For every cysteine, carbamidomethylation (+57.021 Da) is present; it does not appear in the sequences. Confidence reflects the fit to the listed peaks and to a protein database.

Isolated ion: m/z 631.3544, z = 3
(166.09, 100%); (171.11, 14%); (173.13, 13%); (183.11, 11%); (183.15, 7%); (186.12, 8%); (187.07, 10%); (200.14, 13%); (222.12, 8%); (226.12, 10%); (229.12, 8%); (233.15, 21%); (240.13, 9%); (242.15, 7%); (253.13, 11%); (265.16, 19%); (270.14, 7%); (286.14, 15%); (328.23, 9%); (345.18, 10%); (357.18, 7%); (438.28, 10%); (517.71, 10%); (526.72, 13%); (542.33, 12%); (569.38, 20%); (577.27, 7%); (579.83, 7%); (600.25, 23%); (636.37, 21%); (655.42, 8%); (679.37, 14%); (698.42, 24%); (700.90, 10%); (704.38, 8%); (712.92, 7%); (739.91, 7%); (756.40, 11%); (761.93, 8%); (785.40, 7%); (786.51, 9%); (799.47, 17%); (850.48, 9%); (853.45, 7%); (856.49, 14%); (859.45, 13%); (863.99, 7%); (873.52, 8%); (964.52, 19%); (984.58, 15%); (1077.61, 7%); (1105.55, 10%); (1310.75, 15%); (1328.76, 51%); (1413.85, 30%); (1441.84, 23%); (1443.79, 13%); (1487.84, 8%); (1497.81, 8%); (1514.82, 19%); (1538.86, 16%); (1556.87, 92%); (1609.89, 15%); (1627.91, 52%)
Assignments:
| m/z | ion |
|---|---|
| 166.09 | y1 +F |
| 265.16 | y2 +V |
| 200.14 | b2 +KA |
| 328.23 | b3 +K |
| 569.38 | b5 +QI |
| 698.42 | b6 +E |
| 799.47 | b7 +T |
| 856.49 | b8 +G |
| 984.58 | b9 +K |
| 579.83 | b11^2+ +SS |
| 636.37 | b12^2+ +L |
| 1328.76 | b13 +G |
| 1441.84 | b14 +I |
| 1556.87 | b15 +D |
| 1627.91 | b16 +A |
| 863.99 | b17^2+ +V |
| 183.11 | b2-NH3 |
| 438.28 | b4-H2O |
| 1310.75 | b13-H2O |
| 712.92 | b14-NH3^2+ |
| 1538.86 | b15-H2O |
| 1609.89 | b16-H2O |
| 1413.85 | a14 |
| 171.11 | int(LG) |
| 186.12 | int(GK) |
| 187.07 | int(DA) |
| 229.12 | int(ID) |
| 242.15 | int(QI) |
| 286.14 | int(GID) |
| 345.18 | int(SSLG) |
| 357.18 | int(GIDA) |
Sequences that fit:
* KAKQIETGKSSLGIDAVF	0.99
Mods: none
Bond coverage: 14 of 17
Protein's organism: Caenorhabditis elegans
Stretches of unproven order: K1-A2, Q4-I5

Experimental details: The sample originates from Caenorhabditis elegans. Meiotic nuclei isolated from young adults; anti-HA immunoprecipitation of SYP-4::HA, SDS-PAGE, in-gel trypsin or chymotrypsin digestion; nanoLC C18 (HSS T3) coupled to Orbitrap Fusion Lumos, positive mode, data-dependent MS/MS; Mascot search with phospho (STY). The proteins underwent chymotrypsin digestion.